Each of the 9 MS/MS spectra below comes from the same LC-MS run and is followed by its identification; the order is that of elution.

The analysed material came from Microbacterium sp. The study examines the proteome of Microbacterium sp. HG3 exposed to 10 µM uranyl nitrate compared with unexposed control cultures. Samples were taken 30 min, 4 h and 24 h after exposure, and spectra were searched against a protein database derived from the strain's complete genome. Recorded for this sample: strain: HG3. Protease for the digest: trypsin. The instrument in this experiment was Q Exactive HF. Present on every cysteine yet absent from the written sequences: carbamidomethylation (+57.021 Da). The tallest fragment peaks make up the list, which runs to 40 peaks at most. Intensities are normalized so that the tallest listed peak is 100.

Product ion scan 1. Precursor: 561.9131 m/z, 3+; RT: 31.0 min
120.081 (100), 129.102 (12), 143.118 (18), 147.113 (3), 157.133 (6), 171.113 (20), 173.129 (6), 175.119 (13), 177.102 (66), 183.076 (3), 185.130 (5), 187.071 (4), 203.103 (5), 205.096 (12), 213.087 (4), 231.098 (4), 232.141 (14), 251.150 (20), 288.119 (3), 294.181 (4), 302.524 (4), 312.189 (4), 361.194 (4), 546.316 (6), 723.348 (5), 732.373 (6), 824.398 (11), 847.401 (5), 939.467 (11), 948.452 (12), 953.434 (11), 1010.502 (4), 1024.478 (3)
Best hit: GFDGETETDADGKWR (prob. 99%)
Bonds covered: 7 of 14 | Precursor neutral mass: 1682.717 Da | Residues whose order the peaks leave open: G1-F2, D3-E7, A10-D11, G12-K13
Fragment matches: imm(F) = 120.081; y(1) = 175.119; a(2) = 177.102; internal-GE = 187.071; internal-ET-CO = 203.103; b(2) = 205.096; internal-ET-H2O = 213.087; internal-ET = 231.098; internal-GET = 288.119; y(2) = 361.194; y(4) = 546.316; y(6) = 732.373; y(7) = 847.401; y(8) = 948.452

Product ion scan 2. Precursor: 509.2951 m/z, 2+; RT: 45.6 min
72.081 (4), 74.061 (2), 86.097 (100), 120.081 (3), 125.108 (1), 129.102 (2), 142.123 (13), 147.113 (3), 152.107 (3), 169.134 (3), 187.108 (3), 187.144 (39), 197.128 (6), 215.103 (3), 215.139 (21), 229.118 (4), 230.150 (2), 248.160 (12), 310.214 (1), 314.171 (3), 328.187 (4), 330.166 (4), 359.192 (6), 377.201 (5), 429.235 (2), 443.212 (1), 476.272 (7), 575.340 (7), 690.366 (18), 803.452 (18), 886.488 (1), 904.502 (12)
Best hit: ITIDVVETK (prob. 99%)
Bonds covered: 8 of 8 | Precursor neutral mass: 1016.576 Da | Residues whose order the peaks leave open: none
Fragment matches: imm(V) = 72.081; imm(T) = 74.061; imm(L/I) = 86.097; y(1)-H2O = 129.102; y(1) = 147.113; internal-DV-CO = 187.108; a(2) = 187.144; b(2)-H2O = 197.128; internal-DV = 215.103; b(2) = 215.139; internal-ID = 229.118; y(2)-H2O = 230.150; y(2) = 248.160; b(3)-H2O = 310.214; internal-DVV = 314.171; internal-IDV = 328.187; internal-TID = 330.166; y(3)-H2O = 359.192; y(3) = 377.201; internal-TIDV = 429.235; internal-DVVE = 443.212; y(4) = 476.272; y(5) = 575.340; y(6) = 690.366; y(7) = 803.452; y(8)-H2O = 886.488; y(8) = 904.502

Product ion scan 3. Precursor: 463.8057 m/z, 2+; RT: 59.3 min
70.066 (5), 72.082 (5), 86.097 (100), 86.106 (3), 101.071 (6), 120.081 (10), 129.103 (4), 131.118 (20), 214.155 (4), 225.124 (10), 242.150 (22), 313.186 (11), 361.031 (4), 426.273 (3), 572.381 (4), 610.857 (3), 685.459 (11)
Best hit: IQIALQLK (prob. 90%)
Bonds covered: 3 of 7 | Precursor neutral mass: 925.597 Da | Residues whose order the peaks leave open: I1-Q2, L5-K8
Fragment matches: imm(L/I) = 86.097; imm(Q) = 101.071; y(1)-H2O = 129.103; a(2) = 214.155; b(2)-NH3 = 225.124; b(2) = 242.150; internal-QIA = 313.186; b(4) = 426.273; y(5) = 572.381; y(6) = 685.459

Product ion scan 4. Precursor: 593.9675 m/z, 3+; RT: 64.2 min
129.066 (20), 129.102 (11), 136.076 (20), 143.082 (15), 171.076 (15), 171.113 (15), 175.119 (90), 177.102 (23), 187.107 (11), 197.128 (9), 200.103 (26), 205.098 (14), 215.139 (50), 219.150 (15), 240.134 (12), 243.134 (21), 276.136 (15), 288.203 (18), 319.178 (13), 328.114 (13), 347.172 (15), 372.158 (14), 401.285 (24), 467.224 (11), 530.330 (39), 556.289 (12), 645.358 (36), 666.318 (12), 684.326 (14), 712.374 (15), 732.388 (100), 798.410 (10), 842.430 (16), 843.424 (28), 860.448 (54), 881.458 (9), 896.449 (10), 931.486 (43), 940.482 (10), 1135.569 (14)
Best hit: AGSTSVAAGFAQSDELIR (prob. 99%)
Bonds covered: 10 of 17 | Precursor neutral mass: 1778.881 Da | Residues whose order the peaks leave open: A1-G2, S3-A8, G9-F10
Fragment matches: b(2) = 129.066; internal-AA = 143.082; internal-VA = 171.113; y(1) = 175.119; internal-GF-CO = 177.102; internal-SV = 187.107; internal-AQ = 200.103; internal-GF = 205.098; internal-EL-CO = 215.139; internal-EL = 243.134; internal-AGF = 276.136; y(2) = 288.203; internal-FAQ = 347.172; y(3) = 401.285; y(4) = 530.330; y(5) = 645.358; b(9)-H2O = 684.326; y(6) = 732.388; y(7)-H2O = 842.430; y(7)-NH3 = 843.424; y(7) = 860.448; y(8) = 931.486; y(10) = 1135.569

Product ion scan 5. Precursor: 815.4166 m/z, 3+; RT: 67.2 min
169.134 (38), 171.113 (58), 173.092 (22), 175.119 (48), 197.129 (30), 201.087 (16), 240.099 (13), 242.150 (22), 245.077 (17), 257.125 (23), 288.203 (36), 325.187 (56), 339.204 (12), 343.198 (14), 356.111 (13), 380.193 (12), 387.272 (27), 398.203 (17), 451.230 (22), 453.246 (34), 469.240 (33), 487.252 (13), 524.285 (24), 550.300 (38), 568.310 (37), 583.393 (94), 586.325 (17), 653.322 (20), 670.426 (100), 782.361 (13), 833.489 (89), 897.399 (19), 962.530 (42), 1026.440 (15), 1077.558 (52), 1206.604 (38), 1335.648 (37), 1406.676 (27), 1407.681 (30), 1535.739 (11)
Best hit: AVATGSVPVQQAEEDEYSPVVIR (prob. 99%)
Bonds covered: 16 of 22 | Precursor neutral mass: 2443.228 Da | Residues whose order the peaks leave open: A1-V2, G5-S6, P8-Q11, P19-V20
Fragment matches: internal-VP-CO = 169.134; b(2) = 171.113; internal-AT = 173.092; y(1) = 175.119; internal-VP = 197.129; internal-AE = 201.087; b(3) = 242.150; internal-ED = 245.077; internal-QQ = 257.125; y(2) = 288.203; b(4)-H2O = 325.187; b(4) = 343.198; y(3) = 387.272; internal-PVQQ = 453.246; b(6)-H2O = 469.240; b(6) = 487.252; internal-PVQQA = 524.285; b(7)-H2O = 568.310; y(5) = 583.393; b(7) = 586.325; internal-PVQQAE = 653.322; y(6) = 670.426; y(7) = 833.489; y(8) = 962.530; y(9) = 1077.558; y(10) = 1206.604; y(11) = 1335.648; y(12) = 1406.676; y(12) 13C = 1407.681

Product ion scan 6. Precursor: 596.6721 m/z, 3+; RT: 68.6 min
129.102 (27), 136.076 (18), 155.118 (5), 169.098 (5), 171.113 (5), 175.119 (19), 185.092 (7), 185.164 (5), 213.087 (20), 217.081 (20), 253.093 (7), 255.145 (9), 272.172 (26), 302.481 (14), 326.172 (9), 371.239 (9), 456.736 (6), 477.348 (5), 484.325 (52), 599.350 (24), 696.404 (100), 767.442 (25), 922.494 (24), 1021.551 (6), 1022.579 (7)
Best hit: KLHDLVSEVAPDLVPR (prob. 99%)
Bonds covered: 8 of 15 | Precursor neutral mass: 1786.994 Da | Residues whose order the peaks leave open: K1-E8
Fragment matches: internal-AP = 169.098; internal-VA = 171.113; y(1) = 175.119; internal-PD-CO = 185.092; internal-PD = 213.087; internal-SE = 217.081; internal-HD = 253.093; y(2)-NH3 = 255.145; y(2) = 272.172; internal-PDL = 326.172; y(3) = 371.239; y(4) = 484.325; y(5) = 599.350; y(6) = 696.404; y(7) = 767.442; b(8) = 922.494

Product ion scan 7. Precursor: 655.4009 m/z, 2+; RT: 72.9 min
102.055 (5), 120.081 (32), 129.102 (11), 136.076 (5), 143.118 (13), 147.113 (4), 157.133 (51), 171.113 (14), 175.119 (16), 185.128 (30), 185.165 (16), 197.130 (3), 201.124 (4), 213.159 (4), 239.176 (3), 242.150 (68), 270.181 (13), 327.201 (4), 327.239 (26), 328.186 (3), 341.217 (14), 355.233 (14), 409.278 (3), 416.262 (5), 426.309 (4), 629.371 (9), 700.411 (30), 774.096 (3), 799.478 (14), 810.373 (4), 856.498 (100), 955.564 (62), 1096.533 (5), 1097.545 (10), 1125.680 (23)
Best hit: AIGLVGVANVQLR (prob. 99%)
Bonds covered: 9 of 12 | Precursor neutral mass: 1308.787 Da | Residues whose order the peaks leave open: A1-I2, N9-V10, Q11-L12
Fragment matches: internal-IG-CO = 143.118; a(2) = 157.133; internal-IG = 171.113; y(1) = 175.119; b(2) = 185.128; internal-LV-CO = 185.165; internal-LV = 213.159; b(3) = 242.150; internal-GLV = 270.181; internal-GLVG = 327.201; a(4) = 327.239; internal-VQL = 341.217; b(4) = 355.233; y(3) = 416.262; y(5) = 629.371; y(6) = 700.411; y(7) = 799.478; y(8) = 856.498; y(9) = 955.564; y(11) = 1125.680

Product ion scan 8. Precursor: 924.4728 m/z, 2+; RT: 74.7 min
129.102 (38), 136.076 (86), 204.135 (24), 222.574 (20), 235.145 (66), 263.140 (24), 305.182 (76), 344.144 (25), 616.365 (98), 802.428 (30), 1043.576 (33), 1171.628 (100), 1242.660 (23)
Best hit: YVDDLAGALQGEPTITGK (prob. 90%)
Bonds covered: 8 of 17 | Precursor neutral mass: 1846.931 Da | Residues whose order the peaks leave open: Y1-V2, D3-L5, G7-A8, L9-Q10, G11-E12, P13-I15, G17-K18
Fragment matches: y(1)-H2O = 129.102; imm(Y) = 136.076; y(2) = 204.135; a(2) = 235.145; b(2) = 263.140; y(3) = 305.182; internal-DDL = 344.144; y(6) = 616.365; y(8) = 802.428; y(10) = 1043.576; y(12) = 1171.628; y(13) = 1242.660

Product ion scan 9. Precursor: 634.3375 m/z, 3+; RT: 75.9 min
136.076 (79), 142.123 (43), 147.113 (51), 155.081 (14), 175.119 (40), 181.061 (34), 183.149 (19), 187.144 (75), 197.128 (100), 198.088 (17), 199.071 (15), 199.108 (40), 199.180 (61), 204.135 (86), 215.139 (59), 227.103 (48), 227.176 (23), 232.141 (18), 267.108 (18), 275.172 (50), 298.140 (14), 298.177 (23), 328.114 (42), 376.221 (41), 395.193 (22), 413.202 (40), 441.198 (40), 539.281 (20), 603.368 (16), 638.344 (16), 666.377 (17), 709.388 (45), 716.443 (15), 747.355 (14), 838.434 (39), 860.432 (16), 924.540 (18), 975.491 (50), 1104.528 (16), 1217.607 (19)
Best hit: QDTLILLEHEAVYTAGK (prob. 99%)
Bonds covered: 11 of 16 | Precursor neutral mass: 1899.991 Da | Residues whose order the peaks leave open: Q1-L6
Fragment matches: imm(Y) = 136.076; y(1) = 147.113; internal-TL-CO = 187.144; internal-TL-H2O = 197.128; internal-LI-CO = 199.180; y(2) = 204.135; internal-TL = 215.139; internal-LI = 227.176; internal-EH = 267.108; y(3) = 275.172; b(3)-NH3 = 328.114; y(4) = 376.221; b(4)-NH3 = 441.198; y(5) = 539.281; y(6) = 638.344; b(6)-H2O = 666.377; y(7) = 709.388; y(8) = 838.434; y(9) = 975.491; y(10) = 1104.528; y(11) = 1217.607